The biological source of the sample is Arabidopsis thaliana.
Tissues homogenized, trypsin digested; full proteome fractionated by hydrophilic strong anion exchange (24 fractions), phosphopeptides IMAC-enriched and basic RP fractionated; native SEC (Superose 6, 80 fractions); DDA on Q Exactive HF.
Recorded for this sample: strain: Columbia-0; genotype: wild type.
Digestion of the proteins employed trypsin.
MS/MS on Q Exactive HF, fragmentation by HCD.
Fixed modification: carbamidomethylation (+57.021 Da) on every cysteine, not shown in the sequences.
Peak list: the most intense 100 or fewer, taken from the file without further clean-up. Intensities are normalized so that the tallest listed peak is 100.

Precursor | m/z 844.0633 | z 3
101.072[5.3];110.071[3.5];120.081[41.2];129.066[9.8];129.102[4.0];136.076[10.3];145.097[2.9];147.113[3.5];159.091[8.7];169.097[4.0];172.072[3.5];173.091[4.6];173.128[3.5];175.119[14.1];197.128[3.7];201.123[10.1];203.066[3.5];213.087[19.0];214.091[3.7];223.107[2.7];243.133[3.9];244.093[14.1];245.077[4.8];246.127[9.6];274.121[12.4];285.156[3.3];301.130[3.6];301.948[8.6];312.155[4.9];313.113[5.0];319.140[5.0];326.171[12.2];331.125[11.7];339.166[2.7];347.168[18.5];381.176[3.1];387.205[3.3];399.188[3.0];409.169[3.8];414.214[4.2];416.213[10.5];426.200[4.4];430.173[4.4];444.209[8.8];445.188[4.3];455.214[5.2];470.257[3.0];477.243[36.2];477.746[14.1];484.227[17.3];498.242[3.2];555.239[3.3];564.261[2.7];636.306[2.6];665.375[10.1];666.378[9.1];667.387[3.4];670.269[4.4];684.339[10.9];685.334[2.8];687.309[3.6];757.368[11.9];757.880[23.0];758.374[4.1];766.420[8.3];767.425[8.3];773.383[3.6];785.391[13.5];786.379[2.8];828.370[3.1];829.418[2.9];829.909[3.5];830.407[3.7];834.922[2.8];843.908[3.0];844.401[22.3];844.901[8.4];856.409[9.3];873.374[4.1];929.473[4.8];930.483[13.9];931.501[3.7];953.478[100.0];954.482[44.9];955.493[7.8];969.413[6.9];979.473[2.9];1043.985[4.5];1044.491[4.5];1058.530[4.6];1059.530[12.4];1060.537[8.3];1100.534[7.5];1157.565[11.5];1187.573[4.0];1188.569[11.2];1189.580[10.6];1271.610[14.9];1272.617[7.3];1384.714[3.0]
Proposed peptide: GADSLENWLCINGFPATSIHGDR
Chance of being right: 99%
PTMs: only the fixed ones
Chemical formula: C109H164N32O36S
Mass error: -1.0 ppm
Backbone bonds with an ion: 16 of 22
Matched peaks:
y1 +R	175.119
y3 +GD	347.168
y4 +H	484.227
y6 +SI	684.339
y7 +T	785.391
y9 +PA	953.478
y9++	477.243
y10 +F	1100.534
y11 +G	1157.565
y12 +N	1271.610
y12++	636.306
y13 +I	1384.714
y15++ +LC	829.418
y17++ +NW	979.473
y18++ +E	1043.985
b2 +GA	129.066
b3 +D	244.093
b4 +S	331.125
b5 +L	444.209
b8 +ENW	873.374
b4-H2O	313.113
b5-H2O	426.200
b6-H2O	555.239
b7-NH3	670.269
a2	101.072
a5	416.213
AT-CO internal	145.097
PA internal	169.097
NG internal	172.072
AT internal	173.091
SL-CO internal	173.128
SL internal	201.123
DS internal	203.066
LE internal	243.133
LC-CO internal	246.127
LC internal	274.121
ING internal	285.156
NW internal	301.130
NGF internal	319.140
LCI internal	387.205
NWL internal	414.214
ENW internal	430.173
CING internal	445.188
PATSI internal	470.257
Imm-H	110.071
Imm-F	120.081
Imm-W	159.091
y9++ 13C	477.746
y9 13C	954.482
y9 13C2	955.493
y18++ 13C	1044.491
y12 13C	1272.617